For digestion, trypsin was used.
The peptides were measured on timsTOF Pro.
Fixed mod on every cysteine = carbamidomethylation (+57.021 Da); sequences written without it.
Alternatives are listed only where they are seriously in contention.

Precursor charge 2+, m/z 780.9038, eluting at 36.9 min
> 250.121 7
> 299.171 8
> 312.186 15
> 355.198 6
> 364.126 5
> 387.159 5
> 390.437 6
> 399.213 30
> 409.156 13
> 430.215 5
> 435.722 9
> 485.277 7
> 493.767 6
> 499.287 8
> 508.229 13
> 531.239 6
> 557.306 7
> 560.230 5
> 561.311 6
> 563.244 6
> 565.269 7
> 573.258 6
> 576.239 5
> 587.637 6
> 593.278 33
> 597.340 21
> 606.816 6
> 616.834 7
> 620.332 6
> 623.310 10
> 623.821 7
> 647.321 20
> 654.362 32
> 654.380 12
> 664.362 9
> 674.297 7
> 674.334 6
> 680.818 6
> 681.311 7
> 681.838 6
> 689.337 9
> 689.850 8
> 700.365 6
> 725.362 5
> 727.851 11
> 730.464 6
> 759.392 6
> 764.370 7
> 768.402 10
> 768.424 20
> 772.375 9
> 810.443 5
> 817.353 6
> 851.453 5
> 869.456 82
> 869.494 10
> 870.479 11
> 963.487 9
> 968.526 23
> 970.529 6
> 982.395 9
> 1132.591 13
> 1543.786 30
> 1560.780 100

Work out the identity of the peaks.
399.213	y3
409.156	int MNY
430.215	b4
576.239	b5-NH3
593.278	b5
597.340	y5
623.310	y11++
654.362	y6
674.334	b6-H2O
768.402	y7
772.375	prec-NH3++
851.453	y8-H2O
869.456	y8
968.526	y9

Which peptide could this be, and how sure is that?
#1 LAMNYVTNGVVSHR | 0.99

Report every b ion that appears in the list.
b4 and b5.

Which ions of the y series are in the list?
y3, y5, y6, y7, y8, y9 and y11.

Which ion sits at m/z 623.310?
m/z: 623.310 | Ion: y11++ | Description: the last 11 residues (NYVTNGVVSHR), charge 2+